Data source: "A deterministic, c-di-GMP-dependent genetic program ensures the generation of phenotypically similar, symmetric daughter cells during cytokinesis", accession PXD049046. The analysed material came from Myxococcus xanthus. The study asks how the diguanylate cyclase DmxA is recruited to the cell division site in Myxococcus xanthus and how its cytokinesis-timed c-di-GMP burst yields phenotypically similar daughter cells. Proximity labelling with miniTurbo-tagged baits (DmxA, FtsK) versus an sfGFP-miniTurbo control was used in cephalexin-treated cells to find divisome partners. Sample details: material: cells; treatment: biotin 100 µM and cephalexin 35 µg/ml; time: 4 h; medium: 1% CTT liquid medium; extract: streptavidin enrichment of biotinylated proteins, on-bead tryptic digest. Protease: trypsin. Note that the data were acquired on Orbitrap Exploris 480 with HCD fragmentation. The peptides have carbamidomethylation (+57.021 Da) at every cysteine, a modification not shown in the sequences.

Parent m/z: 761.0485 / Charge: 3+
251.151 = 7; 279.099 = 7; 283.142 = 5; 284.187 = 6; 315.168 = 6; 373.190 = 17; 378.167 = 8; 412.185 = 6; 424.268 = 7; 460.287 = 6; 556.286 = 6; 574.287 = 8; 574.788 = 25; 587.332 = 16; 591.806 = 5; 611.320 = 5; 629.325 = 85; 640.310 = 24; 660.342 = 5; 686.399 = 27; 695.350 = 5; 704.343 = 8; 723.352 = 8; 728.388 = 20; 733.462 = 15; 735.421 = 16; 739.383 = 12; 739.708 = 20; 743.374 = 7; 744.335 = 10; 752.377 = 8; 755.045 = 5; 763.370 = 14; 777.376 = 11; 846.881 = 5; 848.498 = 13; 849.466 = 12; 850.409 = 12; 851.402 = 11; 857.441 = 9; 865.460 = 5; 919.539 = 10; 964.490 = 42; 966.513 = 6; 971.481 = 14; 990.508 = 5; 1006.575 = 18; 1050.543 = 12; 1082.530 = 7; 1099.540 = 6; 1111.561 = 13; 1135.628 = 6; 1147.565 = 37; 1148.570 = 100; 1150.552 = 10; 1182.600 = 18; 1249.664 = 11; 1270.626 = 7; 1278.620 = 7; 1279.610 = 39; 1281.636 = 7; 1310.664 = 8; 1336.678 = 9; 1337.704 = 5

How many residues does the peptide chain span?
Its length is 20 residues.

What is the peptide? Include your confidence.
RAPVYVYDFAQNEVPGQEAK (confident, 99%)

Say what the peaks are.
* 629.325 = y6
* 964.490 = b8
* 686.399 = b6
* 728.388 = y7
* 1182.600 = b10
* 587.332 = b5
* 971.481 = y9
* 1111.561 = b9
* 849.466 = b7
* 777.376 = b13(2+)
* 857.441 = y8
* 704.343 = b12-NH3(2+)
* 1310.664 = b11
* 378.167 = int VYD
* 424.268 = b4
* 315.168 = y6(2+)
* 1099.540 = y10
* 412.185 = int PGQE
* 556.286 = b9(2+)
* 591.806 = b10(2+)
* 283.142 = int PGQ
* 755.045 = precursor-H2O(3+)
* 611.320 = y6-H2O

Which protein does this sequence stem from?
Glucose-1-phosphate adenylyltransferase (glgC, Q1DC47), residues 233 to 252.